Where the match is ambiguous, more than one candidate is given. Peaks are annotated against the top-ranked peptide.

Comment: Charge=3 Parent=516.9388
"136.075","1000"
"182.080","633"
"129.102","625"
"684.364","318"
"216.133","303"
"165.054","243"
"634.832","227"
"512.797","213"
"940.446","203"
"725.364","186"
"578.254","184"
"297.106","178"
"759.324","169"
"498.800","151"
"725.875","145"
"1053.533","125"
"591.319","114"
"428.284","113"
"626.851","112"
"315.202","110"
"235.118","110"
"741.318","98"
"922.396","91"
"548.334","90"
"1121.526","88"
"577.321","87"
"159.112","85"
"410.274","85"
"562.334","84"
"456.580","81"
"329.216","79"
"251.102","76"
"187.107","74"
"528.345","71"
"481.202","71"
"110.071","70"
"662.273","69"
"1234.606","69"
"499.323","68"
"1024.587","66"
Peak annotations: {"110.071": "H immonium", "136.075": "Y immonium", "159.112": "a2", "182.080": "y1", "187.107": "b2", "216.133": "internal SK", "235.118": "internal PH", "297.106": "y2", "315.202": "b3", "329.216": "internal SKI", "410.274": "b4-18", "428.284": "b4", "481.202": "internal HVED", "499.323": "b5", "512.797": "b9(2+)", "562.334": "b10(2+)", "578.254": "internal PHVED", "626.851": "b11(2+)", "662.273": "y5", "684.364": "b12(2+)", "725.364": "y12(2+)", "741.318": "y6-18", "759.324": "y6", "922.396": "y7", "1024.587": "b9", "1121.526": "y9", "1234.606": "y10"}
Leading candidate: VSKIAKYPHVEDY
How sure: 0.99
Molecular formula: C72H109N17O21
Error: -2.5 ppm
Backbone bonds with an ion: 12 of 12
Protein: Proteasome activator complex subunit 3 (PSME3, P61289)
Position in protein: 190-202
Taxon: Homo sapiens
Neutral mass: 1547.795 Da
Order not shown by the fragments: none

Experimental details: Taxon: Homo sapiens. Fragmentation was carried out by HCD.